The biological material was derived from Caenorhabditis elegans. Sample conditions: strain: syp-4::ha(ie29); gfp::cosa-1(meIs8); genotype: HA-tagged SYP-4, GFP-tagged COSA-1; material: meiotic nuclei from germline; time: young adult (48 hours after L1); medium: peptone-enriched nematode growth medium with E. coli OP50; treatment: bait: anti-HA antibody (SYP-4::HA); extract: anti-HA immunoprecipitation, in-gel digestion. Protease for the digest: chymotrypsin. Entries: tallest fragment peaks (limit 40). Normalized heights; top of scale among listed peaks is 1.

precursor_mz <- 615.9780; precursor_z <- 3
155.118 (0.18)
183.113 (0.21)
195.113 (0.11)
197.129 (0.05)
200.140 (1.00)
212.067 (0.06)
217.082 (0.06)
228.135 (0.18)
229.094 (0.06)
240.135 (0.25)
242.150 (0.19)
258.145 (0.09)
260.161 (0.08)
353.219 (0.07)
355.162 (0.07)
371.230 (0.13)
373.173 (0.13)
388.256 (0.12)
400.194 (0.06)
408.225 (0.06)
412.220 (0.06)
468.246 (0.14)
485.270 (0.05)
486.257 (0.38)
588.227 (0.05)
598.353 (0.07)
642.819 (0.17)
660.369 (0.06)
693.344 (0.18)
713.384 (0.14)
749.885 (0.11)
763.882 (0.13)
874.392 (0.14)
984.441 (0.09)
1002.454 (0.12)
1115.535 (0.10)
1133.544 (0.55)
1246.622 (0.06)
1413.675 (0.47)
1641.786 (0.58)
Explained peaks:
y2 260.161
y3 388.256
y6 660.369
y11 1133.544
y12 1246.622
b2 228.135
b6 713.384
y2-H2O 242.150
y3-NH3 371.230
y11-H2O 1115.535
a2 200.140
internal DEK-H2O 355.162
internal DEK 373.173
internal IDEK 486.257
internal PSSSDN 588.227
Likeliest peptide: NIDEKIPSSSDNSAKQL, 90%
Theoretical neutral mass: 1844.9116 Da; Mass error: +0.3 ppm; Matched intensity: 48%; Bond coverage: 6 of 16; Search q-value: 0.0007; Measured neutral mass: 1844.912 Da